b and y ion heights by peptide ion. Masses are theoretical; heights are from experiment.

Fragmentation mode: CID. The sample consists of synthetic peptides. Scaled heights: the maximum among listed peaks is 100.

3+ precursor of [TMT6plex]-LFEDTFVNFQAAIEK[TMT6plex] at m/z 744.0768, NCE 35
343.254 : 5 = b1
376.276 : 68 = y1
380.742 : 1 = y5++
444.771 : 3 = y6++
490.323 : 3 = b2
505.318 : 100 = y2
518.305 : 4 = y7++
575.327 : 5 = y8++
618.402 : 34 = y3
619.365 : 12 = b3
624.861 : 3 = y9++
689.440 : 30 = y4
698.395 : 5 = y10++
734.392 : 20 = b4
760.477 : 15 = y5
835.440 : 4 = b5
870.954 : 4 = y13++
888.535 : 8 = y6
982.508 : 5 = b6
1035.604 : 1 = y7
1081.577 : 12 = b7
1195.620 : 7 = b8
1342.688 : 4 = b9
1470.747 : 3 = b10

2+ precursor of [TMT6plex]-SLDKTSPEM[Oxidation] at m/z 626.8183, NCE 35
295.096 : 4 = y2
387.732 : 2 = b5++
392.149 : 61 = y3
430.286 : 9 = b2
431.248 : 6 = b6++
479.181 : 26 = y4
479.774 : 14 = b7++
544.295 : 65 = b8++
545.313 : 9 = b3
580.228 : 5 = y5
673.408 : 10 = b4
774.456 : 18 = b5
823.350 : 1 = y7
861.488 : 100 = b6
958.541 : 2 = b7
1087.583 : 14 = b8

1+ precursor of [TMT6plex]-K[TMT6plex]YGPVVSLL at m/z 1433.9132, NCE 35
587.428 : 47 = b1
750.491 : 48 = b2
807.513 : 28 = b3
847.492 : 1 = y8
904.566 : 3 = b4
1003.634 : 70 = b5
1102.703 : 100 = b6
1189.734 : 56 = b7
1302.819 : 72 = b8

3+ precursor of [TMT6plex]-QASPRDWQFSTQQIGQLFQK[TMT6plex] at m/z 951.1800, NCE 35
358.229 : 11 = b1
376.276 : 28 = y1
385.230 : 3 = b5++
429.266 : 9 = b2
442.743 : 39 = b6++
475.287 : 1 = y6++
504.334 : 30 = y2
516.298 : 15 = b3
531.829 : 1 = y7++
535.783 : 2 = b7++
595.858 : 1 = y8++
599.812 : 11 = b8++
651.403 : 80 = y3
659.888 : 8 = y9++
673.346 : 13 = b9++
716.862 : 9 = b10++
753.927 : 7 = y11++
764.487 : 51 = y4
767.386 : 9 = b11++
769.452 : 4 = b5
831.415 : 39 = b12++
884.479 : 30 = b6
891.491 : 2 = y13++
892.545 : 19 = y5
895.445 : 97 = b13++
951.987 : 4 = b14++
980.497 : 34 = b15++
984.531 : 3 = y14++
1042.044 : 1 = y15++
1044.527 : 100 = b16++
1062.651 : 42 = y7
1070.558 : 6 = b7
1101.069 : 70 = b17++
1120.095 : 1 = y16++
1168.621 : 21 = y17++
1174.603 : 37 = b18++
1190.709 : 16 = y8
1198.617 : 10 = b8
1212.137 : 18 = y18++
1238.632 : 33 = b19++
1247.656 : 40 = y19++
1318.768 : 9 = y9
1345.685 : 9 = b9
1419.816 : 4 = y10
1432.717 : 7 = b10
1506.848 : 6 = y11
1533.765 : 6 = b11
1653.916 : 2 = y12
1661.823 : 6 = b12
1789.882 : 4 = b13
1902.966 : 2 = b14
1968.054 : 9 = y14

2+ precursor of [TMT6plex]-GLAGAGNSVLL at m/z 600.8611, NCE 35
245.186 : 39 = y2
344.254 : 2 = y3
400.276 : 5 = b2
431.286 : 2 = y4
471.313 : 16 = b3
528.334 : 5 = b4
545.329 : 14 = y5
730.409 : 5 = y8
770.436 : 5 = b7
801.446 : 5 = y9
857.468 : 7 = b8
956.536 : 100 = b9
1069.620 : 5 = b10

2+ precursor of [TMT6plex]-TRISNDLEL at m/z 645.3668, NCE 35
458.756 : 61 = b6++
480.261 : 100 = y8++
487.319 : 6 = b2
515.298 : 17 = b7++
579.819 : 78 = b8++
600.403 : 11 = b3
603.298 : 6 = y5

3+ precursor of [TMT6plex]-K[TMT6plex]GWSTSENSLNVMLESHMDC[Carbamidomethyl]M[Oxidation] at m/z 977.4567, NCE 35
326.084 : 2 = y2
415.768 : 2 = b3++
441.111 : 2 = y3
459.284 : 2 = b4++
509.808 : 3 = b5++
553.324 : 2 = b6++
572.151 : 4 = y4
587.428 : 6 = b1
617.845 : 5 = b7++
644.450 : 8 = b2
674.867 : 12 = b8++
709.210 : 12 = y5
718.383 : 25 = b9++
748.306 : 1 = y12++
774.925 : 16 = b10++
791.822 : 1 = y13++
796.242 : 13 = y6
830.529 : 6 = b3
831.946 : 86 = b11++
848.844 : 3 = y14++
881.480 : 84 = b12++
913.365 : 41 = y15++
917.561 : 12 = b4
925.285 : 13 = y7
947.001 : 100 = b13++
956.881 : 40 = y16++
1003.543 : 20 = b14++
1007.405 : 2 = y17++
1018.609 : 2 = b5
1038.369 : 9 = y8
1050.921 : 2 = y18++
1068.064 : 34 = b15++
1105.641 : 7 = b6
1111.580 : 16 = b16++
1143.960 : 1 = y19++
1169.409 : 12 = y9
1172.471 : 7 = y20++
1180.109 : 7 = b17++
1234.683 : 4 = b7
1245.630 : 6 = b18++
1268.478 : 4 = y10
1303.143 : 11 = b19++
1348.726 : 3 = b8
1382.521 : 6 = y11
1383.158 : 7 = b20++
1435.758 : 1 = b9
1495.605 : 1 = y12
1548.842 : 2 = b10
1662.885 : 1 = b11